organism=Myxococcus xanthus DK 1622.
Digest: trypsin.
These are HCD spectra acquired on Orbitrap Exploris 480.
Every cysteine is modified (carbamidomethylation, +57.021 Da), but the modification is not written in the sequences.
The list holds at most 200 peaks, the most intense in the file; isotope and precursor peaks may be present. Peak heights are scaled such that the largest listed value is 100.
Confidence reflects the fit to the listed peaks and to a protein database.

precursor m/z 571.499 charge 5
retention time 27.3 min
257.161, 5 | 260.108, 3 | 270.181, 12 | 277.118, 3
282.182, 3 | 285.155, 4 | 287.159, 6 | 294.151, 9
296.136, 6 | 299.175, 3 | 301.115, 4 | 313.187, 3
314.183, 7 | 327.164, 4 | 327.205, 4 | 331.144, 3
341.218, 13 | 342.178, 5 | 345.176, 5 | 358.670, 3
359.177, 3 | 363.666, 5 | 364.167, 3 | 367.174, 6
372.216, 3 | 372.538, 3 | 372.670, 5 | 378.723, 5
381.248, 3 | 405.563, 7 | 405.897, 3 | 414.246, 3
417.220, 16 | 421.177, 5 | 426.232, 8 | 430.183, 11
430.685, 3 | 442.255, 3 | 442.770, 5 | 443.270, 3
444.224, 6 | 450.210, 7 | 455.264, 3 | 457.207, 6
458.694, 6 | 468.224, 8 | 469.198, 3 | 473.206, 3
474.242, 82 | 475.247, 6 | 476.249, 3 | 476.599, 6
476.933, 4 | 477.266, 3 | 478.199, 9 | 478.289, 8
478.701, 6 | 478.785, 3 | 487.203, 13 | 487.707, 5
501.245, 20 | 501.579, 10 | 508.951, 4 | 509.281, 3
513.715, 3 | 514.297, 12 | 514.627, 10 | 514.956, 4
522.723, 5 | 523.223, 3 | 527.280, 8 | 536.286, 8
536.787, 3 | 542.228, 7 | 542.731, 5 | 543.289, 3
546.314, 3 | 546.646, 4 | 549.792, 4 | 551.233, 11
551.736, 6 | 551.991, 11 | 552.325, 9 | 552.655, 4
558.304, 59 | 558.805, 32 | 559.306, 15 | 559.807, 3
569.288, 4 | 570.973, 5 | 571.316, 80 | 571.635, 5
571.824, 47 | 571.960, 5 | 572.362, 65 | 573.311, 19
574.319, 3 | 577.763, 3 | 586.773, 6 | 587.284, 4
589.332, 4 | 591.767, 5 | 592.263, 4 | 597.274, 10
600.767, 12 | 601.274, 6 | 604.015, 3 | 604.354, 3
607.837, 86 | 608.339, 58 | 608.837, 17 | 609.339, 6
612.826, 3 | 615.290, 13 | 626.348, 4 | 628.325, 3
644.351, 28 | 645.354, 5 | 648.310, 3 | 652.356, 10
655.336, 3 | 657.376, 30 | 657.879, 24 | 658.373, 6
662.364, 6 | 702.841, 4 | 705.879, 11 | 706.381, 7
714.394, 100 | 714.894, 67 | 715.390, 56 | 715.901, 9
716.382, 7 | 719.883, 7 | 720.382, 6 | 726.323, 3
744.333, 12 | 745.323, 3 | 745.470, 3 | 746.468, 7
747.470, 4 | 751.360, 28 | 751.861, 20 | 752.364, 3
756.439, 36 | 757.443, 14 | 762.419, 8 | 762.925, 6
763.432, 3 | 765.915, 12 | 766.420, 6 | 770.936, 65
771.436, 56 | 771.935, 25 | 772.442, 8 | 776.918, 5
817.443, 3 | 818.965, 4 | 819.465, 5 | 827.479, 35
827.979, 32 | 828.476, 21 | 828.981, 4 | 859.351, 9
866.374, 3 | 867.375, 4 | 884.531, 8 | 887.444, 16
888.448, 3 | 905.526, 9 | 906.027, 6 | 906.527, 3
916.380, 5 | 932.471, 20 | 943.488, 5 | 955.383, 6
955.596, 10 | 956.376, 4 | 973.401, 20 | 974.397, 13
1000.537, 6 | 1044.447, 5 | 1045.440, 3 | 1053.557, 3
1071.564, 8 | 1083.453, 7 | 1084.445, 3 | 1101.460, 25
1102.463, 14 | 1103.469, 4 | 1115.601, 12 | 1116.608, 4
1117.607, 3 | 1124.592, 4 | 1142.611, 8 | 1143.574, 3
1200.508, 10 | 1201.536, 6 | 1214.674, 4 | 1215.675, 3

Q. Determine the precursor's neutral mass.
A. The neutral mass is 2852.459 Da, from (m/z − 1.00728) × 5.

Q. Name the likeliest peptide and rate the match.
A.
  TGHATFEDGGAGVILNVVCAKPNELKR (prob. 0.99)

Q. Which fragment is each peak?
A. 260.108 = VC internal, 270.181 = GVI internal, 277.118 = FE internal, 285.155 = GAGV internal, 296.136 = b(3), 301.115 = DGGA internal, 313.187 = NVV internal, 327.205 = LNV internal, 331.144 = VCA internal, 341.218 = ILN internal, 359.177 = VVC internal, 363.666 = b(7)-18^2+, 364.167 = b(7)-18^2+ M+1, 367.174 = b(4), 372.538 = y(9)^3+, 372.670 = b(7)^2+, 378.723 = y(6)^2+, 405.563 = y(10)^3+, 405.897 = y(10)^3+ M+1, 421.177 = b(8)-18^2+, 430.183 = b(8)^2+, 430.685 = b(8)^2+ M+1, 442.770 = y(7)^2+, 443.270 = y(7)^2+ M+1, 450.210 = b(5)-18, 458.694 = b(9)^2+, 468.224 = b(5), 476.599 = y(12)^3+, 476.933 = y(12)^3+ M+1, 477.266 = y(12)^3+ M+2, 478.199 = b(10)-18^2+, 478.289 = y(8)^2+, 478.701 = b(10)-18^2+ M+1, 487.203 = b(10)^2+, 487.707 = b(10)^2+ M+1, 513.715 = b(11)-18^2+, 514.297 = y(13)^3+, 514.627 = y(13)^3+ M+1, 522.723 = b(11)^2+, 523.223 = b(11)^2+ M+1, 542.228 = b(12)-18^2+, 542.731 = b(12)-18^2+ M+1, 549.792 = y(9)-17^2+, 551.233 = b(12)^2+, 551.736 = b(12)^2+ M+1, 551.991 = y(14)^3+, 552.325 = y(14)^3+ M+1, 552.655 = y(14)^3+ M+2, 558.304 = y(9)^2+, 558.805 = y(9)^2+ M+1, 559.306 = y(9)^2+ M+2, 559.807 = y(9)^2+ M+3, 591.767 = b(13)-18^2+, 592.263 = b(13)-18^2+ M+1, 597.274 = b(6)-18, 600.767 = b(13)^2+, 601.274 = b(13)^2+ M+1, 604.015 = y(16)^3+, 604.354 = y(16)^3+ M+1, 607.837 = y(10)^2+, 608.339 = y(10)^2+ M+1, 608.837 = y(10)^2+ M+2, 609.339 = y(10)^2+ M+3, 615.290 = b(6), 648.310 = b(14)-18^2+, 657.376 = y(11)^2+, 657.879 = y(11)^2+ M+1, 705.879 = y(12)-17^2+, 706.381 = y(12)-17^2+ M+1, 714.394 = y(12)^2+, 714.894 = y(12)^2+ M+1, 726.323 = b(7)-18, 744.333 = b(7), 756.439 = y(6), 757.443 = y(6) M+1, 762.419 = y(13)-17^2+, 762.925 = y(13)-17^2+ M+1, 763.432 = y(13)-17^2+ M+2, 770.936 = y(13)^2+, 771.436 = y(13)^2+ M+1, 771.935 = y(13)^2+ M+2, 772.442 = y(13)^2+ M+3, 818.965 = y(14)-17^2+, 819.465 = y(14)-17^2+ M+1, 827.479 = y(14)^2+, 827.979 = y(14)^2+ M+1, 859.351 = b(8), 884.531 = y(7), 905.526 = y(16)^2+, 906.027 = y(16)^2+ M+1, 906.527 = y(16)^2+ M+2, 916.380 = b(9), 955.383 = b(10)-18, 973.401 = b(10), 974.397 = b(10) M+1, 1044.447 = b(11), 1083.453 = b(12)-18, 1101.460 = b(12), 1102.463 = b(12) M+1, 1103.469 = b(12) M+2, 1115.601 = y(9), 1116.608 = y(9) M+1, 1117.607 = y(9) M+2, 1214.674 = y(10), 1215.675 = y(10) M+1
Probably co-isolated: SGVTVTVQDIAAVGGGGAR, charge 3, m/z 572.31; its peaks: 345.176 = b(4), 417.220 = y(5), 474.242 = y(6), 573.311 = y(7), 644.351 = y(8), 715.390 = y(9), 828.476 = y(10), 887.444 = b(9), 1000.537 = b(10), 1071.564 = b(11), 1142.611 = b(12)